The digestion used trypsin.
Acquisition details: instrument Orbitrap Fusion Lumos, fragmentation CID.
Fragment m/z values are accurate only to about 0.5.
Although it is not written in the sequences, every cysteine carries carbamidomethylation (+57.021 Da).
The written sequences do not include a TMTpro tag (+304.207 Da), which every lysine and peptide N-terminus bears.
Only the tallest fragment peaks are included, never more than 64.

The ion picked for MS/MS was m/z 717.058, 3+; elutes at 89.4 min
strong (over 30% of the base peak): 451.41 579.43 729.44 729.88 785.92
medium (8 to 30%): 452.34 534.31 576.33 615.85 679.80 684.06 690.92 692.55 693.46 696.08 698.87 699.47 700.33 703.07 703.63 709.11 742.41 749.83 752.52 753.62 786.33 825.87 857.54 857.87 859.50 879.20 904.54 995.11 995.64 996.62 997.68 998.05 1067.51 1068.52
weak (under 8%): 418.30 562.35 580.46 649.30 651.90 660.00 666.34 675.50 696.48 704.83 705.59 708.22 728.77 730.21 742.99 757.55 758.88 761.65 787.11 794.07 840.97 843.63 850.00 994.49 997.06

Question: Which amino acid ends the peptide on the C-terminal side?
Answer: Lysine, symbol K.

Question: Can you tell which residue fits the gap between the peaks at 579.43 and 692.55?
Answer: The interval measures 113.12 and matches leucine or isoleucine (L/I), residue mass 113.08.

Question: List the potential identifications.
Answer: LYCYYYQVLQK
Match probability: 0.99

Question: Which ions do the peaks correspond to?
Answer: b8^2 729.44 | y1 451.41 | y2 579.43 | b9^2 785.92 | b5 1067.51 | y3 692.55 | b7^2 679.80 | b4 904.54 | b6^2 615.85 | y1 iso1 452.34 | b5^2 534.31 | y3 iso1 693.46 | b5 iso1 1068.52 | y2 iso1 580.46 | b10^2 850.00 | y3-17 675.50 | b1 418.30 | b10-18^2 840.97